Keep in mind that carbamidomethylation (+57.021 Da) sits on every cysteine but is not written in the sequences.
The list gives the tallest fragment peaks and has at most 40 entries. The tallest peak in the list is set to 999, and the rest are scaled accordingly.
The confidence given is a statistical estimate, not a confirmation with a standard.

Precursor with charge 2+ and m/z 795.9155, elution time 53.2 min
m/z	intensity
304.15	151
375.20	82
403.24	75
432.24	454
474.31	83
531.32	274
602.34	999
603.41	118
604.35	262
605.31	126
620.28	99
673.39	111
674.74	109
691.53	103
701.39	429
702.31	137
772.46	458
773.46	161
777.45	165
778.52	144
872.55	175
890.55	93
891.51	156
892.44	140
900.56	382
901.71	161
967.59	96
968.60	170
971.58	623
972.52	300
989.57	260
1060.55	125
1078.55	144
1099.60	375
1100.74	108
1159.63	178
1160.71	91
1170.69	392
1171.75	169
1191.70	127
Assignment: YGTVAQAQAVAVQER
Assignment confidence: confident, 99%
PTMs: none | Formula: C68H111N21O23 | Theoretical neutral mass: 1589.8162 Da | Precursor error: +0.2 ppm | Share of listed intensity explained: 77% | Bond coverage: 9 of 14 | Neutral mass: 1589.816 Da | Order not fixed by the main ion series: Y1-V4, Q13-R15
Peak assignments: 304.15: y2 or b3-H2O | 403.24: b4-H2O | 432.24: y3 | 474.31: b5-H2O | 531.32: y4 | 602.34: y5 | 603.41: y5 M+1 | 620.28: b6 | 673.39: b7-H2O | 701.39: y6 | 702.31: y6 M+1 | 772.46: y7 | 773.46: y7 M+1 | 890.55: b9 | 900.56: y8 | 901.71: y8 M+1 | 971.58: y9 | 972.52: y9 M+1 | 989.57: b10 | 1060.55: b11 | 1099.60: y10 | 1100.74: y10 M+1 | 1159.63: b12 | 1160.71: b12 M+1 | 1170.69: y11 | 1171.75: y11 M+1

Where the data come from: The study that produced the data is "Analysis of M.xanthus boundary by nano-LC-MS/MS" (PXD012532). Sample organism: Myxococcus xanthus DK 1622. Colony cells at interaction zone scraped from CTT agar, sonicated in PBS, reduced/alkylated, filter desalted, trypsin in-solution digest, ZipTip C18; nano-LC C18 (Reprosil) 120 min gradient, LTQ Orbitrap Velos Pro, DDA top10 CID. The sample: strain: DK1622; material: colony cells from interaction zone; medium: CTT agar (1.5%); pairing: wild type with wild type (non-boundary); genotype: wild type. The peptides result from digestion with trypsin. Tandem mass spectra were obtained on LTQ Orbitrap Velos by means of CID fragmentation. Low-resolution MS/MS; allow 0.5 m/z on fragment masses.